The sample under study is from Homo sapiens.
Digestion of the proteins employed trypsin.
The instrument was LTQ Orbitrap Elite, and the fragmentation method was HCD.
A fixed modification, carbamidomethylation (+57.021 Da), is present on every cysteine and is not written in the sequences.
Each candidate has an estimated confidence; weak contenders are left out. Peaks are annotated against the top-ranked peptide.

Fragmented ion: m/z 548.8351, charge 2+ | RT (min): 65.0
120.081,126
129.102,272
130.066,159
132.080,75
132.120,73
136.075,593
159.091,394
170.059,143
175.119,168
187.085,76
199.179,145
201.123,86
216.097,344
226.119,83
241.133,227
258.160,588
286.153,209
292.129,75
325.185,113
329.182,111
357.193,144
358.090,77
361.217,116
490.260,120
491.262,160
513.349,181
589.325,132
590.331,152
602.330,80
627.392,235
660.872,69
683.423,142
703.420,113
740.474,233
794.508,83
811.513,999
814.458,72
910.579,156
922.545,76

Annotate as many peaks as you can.
513.35 y4
627.39 y5
740.47 y6
811.51 y7
910.58 y8
286.15 b2
357.19 b3
129.10 y1-H2O
258.16 a2
325.19 LNP internal
159.09 W immonium

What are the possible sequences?
WVALNPLRK (confidence 99%)

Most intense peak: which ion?
What appears at m/z 811.513 is y7, namely the last 7 residues (ALNPLRK), charge 1+.

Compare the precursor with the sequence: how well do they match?
Using the theoretical m/z of 548.8349, one obtains an error of +0.3 ppm.